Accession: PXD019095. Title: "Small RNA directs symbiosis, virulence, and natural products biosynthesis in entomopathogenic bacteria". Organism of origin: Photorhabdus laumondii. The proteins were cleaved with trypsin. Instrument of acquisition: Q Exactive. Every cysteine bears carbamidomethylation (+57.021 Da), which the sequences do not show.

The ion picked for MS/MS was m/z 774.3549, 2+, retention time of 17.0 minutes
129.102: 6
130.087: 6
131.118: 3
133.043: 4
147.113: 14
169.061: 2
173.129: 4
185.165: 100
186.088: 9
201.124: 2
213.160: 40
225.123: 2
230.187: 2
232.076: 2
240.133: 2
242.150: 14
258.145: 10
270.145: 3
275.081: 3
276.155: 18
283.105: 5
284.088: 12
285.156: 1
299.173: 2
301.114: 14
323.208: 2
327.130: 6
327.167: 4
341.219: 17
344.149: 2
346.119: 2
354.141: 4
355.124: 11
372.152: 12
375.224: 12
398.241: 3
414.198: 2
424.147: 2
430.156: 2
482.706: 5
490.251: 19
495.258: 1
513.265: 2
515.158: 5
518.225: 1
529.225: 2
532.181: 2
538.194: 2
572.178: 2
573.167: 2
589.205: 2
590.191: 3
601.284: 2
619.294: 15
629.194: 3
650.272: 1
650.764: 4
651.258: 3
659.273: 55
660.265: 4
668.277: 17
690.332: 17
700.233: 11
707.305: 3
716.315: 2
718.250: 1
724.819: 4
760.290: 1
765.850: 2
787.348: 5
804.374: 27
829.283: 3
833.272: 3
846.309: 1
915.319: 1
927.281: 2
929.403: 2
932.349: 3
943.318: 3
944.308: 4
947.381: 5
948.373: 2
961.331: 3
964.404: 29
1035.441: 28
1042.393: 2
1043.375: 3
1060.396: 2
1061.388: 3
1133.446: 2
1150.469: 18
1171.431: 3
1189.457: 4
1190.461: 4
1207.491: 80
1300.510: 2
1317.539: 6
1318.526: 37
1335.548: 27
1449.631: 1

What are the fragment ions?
{"y1-H2O": 129.102, "y1-NH3": 130.087, "immonium C(cam)": 133.043, "y1": 147.113, "a2": 185.165, "int(QG)": 186.088, "b2": 213.160, "int(AC)": 232.076, "int(IQ)": 242.150, "y2-H2O": 258.145, "int(CN)": 275.081, "y2": 276.155, "int(IQG)": 299.173, "int(QGD)": 301.114, "b3-H2O": 323.208, "b3": 341.219, "int(EDV)": 344.149, "int(ACN)": 346.119, "int(QGDA)": 372.152, "y3": 375.224, "b4": 398.241, "int(IQGD)": 414.198, "int(NAED)": 430.156, "y8^2": 482.706, "y4": 490.251, "b5-H2O": 495.258, "b5": 513.265, "y9^2": 518.225, "y5-H2O": 601.284, "y5": 619.294, "y12-H2O^2": 659.273, "y12^2": 668.277, "y6": 690.332, "y13^2": 724.819, "y7-NH3": 787.348, "y7": 804.374, "y8-NH3": 947.381, "y8-NH3+i": 948.373, "y8": 964.404, "y9": 1035.441, "y10-NH3": 1133.446, "y10": 1150.469, "y11-NH3": 1190.461, "y11": 1207.491, "y12-H2O": 1317.539, "y12-NH3": 1318.526, "y12": 1335.548}

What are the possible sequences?
1. VIQGDACNAEDVEK | 99%

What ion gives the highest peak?
The signal at m/z 185.165 corresponds to a2, namely the first 2 residues (VI), charge 1+, minus CO.

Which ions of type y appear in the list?
y1, y2, y3, y4, y5, y6, y7, y8, y9, y10, y11, y12 and y13.

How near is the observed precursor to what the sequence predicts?
The calculated m/z equals 774.3539; accordingly, the error equals +1.2 ppm.